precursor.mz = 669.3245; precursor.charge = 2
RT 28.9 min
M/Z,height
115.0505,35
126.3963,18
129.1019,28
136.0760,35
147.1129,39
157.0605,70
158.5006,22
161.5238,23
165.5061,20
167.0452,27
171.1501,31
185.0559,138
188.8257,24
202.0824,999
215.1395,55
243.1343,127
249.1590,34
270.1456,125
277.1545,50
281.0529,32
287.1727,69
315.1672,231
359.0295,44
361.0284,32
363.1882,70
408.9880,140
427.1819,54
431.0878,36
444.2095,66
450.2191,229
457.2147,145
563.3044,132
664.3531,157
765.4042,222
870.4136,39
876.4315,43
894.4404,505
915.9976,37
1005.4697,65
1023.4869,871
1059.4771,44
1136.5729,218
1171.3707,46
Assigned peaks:
* 147.11 = y1
* 363.19 = y3
* 450.22 = y4
* 563.30 = y5
* 664.35 = y6
* 765.40 = y7
* 894.44 = y8
* 1023.49 = y9
* 1136.57 = y10
* 202.08 = b2
* 315.17 = b3
* 444.21 = b4
* 129.10 = y1-H2O
* 876.43 = y8-H2O
* 1005.47 = y9-H2O
* 185.06 = b2-NH3
* 427.18 = b4-NH3
* 870.41 = b8-H2O
* 287.17 = a3
* 215.14 = TI internal
* 243.13 = IE internal
Peptide matches:
#1 SNIEETTISSQ[Deamidated]K, 0.99
Modifications: deamidation on Q11; Formula: C54H92N14O25; Calculated monoisotopic mass: 1336.6358 Da; Precursor mass error: -1.0 ppm; Matched intensity: 80%; Cleavages seen: 9 of 11; Observed mass: 1336.634 Da; Order taken from the database: S1-N2, S10-Q11

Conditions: Species sampled: Homo sapiens. Protease: trypsin. Fragmented by HCD.